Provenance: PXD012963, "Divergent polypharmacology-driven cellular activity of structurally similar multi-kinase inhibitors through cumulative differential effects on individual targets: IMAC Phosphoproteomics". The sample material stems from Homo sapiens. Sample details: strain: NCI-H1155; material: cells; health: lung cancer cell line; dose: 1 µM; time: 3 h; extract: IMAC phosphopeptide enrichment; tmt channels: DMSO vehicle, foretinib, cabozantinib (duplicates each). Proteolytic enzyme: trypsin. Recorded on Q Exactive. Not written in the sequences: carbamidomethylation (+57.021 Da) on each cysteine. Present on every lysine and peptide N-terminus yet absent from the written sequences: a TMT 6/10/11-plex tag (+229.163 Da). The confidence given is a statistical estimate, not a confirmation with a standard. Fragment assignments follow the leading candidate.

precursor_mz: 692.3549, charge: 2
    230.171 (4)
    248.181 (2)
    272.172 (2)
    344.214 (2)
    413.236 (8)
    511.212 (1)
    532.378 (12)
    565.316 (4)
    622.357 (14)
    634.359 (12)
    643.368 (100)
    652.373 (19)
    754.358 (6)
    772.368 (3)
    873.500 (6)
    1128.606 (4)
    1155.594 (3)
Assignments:
mz,ion
230.171,cleaved tag
344.214,b1
413.236,b2-H3PO4
511.212,b2
532.378,y2
643.368,precursor-H3PO4(2+)
754.358,b5-H3PO4
873.500,y5
Best match: NS[+79.9663]PEDKR (prob. 0.95)
Chemical formula: C49[13C]8H97N14[15N]2O21P
Calculated mass: 1382.6961 Da
Precursor error: -0.6 ppm
Backbone bonds with an ion: 3 of 6
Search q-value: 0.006
Order taken from the database: P3-D5, K6-R7